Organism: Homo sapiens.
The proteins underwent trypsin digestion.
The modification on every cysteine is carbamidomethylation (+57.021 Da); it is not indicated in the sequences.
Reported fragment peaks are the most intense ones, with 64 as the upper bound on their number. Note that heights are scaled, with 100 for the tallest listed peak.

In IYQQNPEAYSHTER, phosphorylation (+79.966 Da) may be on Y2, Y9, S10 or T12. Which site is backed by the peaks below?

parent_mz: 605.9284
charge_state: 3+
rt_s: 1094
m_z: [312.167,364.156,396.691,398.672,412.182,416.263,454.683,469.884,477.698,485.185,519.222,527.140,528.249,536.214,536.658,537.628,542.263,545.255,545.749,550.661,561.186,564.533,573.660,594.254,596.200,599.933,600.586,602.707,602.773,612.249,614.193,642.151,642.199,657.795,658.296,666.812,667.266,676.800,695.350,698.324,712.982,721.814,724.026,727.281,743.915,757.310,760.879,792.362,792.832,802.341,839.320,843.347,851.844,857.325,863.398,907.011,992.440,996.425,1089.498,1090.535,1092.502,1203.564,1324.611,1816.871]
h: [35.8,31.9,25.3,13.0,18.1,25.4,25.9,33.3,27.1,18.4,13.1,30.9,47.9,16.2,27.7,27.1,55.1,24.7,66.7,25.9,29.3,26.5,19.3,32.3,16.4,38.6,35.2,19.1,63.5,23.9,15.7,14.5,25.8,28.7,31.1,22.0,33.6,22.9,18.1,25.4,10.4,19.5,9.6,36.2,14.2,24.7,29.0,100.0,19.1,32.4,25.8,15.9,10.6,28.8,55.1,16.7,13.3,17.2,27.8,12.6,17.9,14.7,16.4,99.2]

The position is Y2, as in IY(ph)QQNPEAYSHTER. Y2, not Y9, is consistent with b5 at 727.281, y6 at 792.362 and y7 at 863.398. The ion evidence from b5 at 727.281, y6 at 792.362 and y7 at 863.398 matches a modified Y2 and not a modification on S10. The ions y4 at 542.263, y6 at 792.362 and y7 at 863.398 fit Y2 and not T12.

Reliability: confident, 99%
Peak labels:
y6: 792.362
y4: 542.263
y7: 863.398
p-H2O+++: 599.933
b5: 727.281
y11-NH3++ isotope: 658.296
y11-NH3++: 657.795
y9: 1089.498
y6++: 396.691
y9++: 545.255
y12-NH3++: 721.814
b3: 485.185
NPEA internal: 412.182
b4-NH3: 596.200
y13-NH3++: 843.347
Y(ph)QQN internal: 614.193
y8: 992.440
y13++: 851.844